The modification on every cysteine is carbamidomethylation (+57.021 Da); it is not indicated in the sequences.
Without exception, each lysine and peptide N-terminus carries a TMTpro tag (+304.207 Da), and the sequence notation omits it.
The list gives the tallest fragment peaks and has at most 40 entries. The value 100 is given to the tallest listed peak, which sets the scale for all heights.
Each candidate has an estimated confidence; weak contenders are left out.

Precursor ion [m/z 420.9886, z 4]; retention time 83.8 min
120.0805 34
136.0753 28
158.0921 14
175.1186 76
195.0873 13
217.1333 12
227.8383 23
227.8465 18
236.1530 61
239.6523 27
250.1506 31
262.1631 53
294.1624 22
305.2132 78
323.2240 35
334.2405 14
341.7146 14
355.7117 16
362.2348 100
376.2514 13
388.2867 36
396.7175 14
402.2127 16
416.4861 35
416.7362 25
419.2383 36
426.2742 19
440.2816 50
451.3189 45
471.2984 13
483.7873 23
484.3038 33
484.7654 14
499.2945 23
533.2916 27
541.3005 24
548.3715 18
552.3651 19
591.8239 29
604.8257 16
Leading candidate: GHTDDKPFR
Certainty: 0.99
Modifications: only the fixed ones
Error: +0.7 ppm
Share of listed intensity explained: 49%
Backbone bonds with an ion: 7 of 8
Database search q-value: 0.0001
Neutral mass: 1679.925 Da
Residues whose order the peaks leave open: P7-F8
Peaks accounted for: b1 = 362.2348, cleaved tag = 305.2132, y1 = 175.1186, y3 = 419.2383, prec-H2O++++ = 416.4861, F immonium = 120.0805, b2++ = 250.1506, y7++ = 591.8239, prec-H2O++++ isotope = 416.7362, y6++ = 541.3005, y5++ = 483.7873, b2 = 499.2945, y4++ = 426.2742, y3-NH3 = 402.2127, y1-NH3 = 158.0921, a1 = 334.2405, a2 = 471.2984

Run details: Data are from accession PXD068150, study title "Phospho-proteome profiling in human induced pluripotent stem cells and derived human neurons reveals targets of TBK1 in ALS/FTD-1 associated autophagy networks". In terms of species, the sample is from Homo sapiens. Cell pellets lysed in guanidine HCl, reduced, alkylated, LysC/trypsin digested, TMTpro 18-plex labelled and pooled; TiO2 phosphopeptide enrichment with flow-through kept; high-pH reversed-phase fractionation; Orbitrap LC-MS/MS with HCD MS2. Recorded for this sample: method: TMTpro 18-plex, Orbitrap HCD MS2. Enzyme: trypsin. Dissociation method: HCD.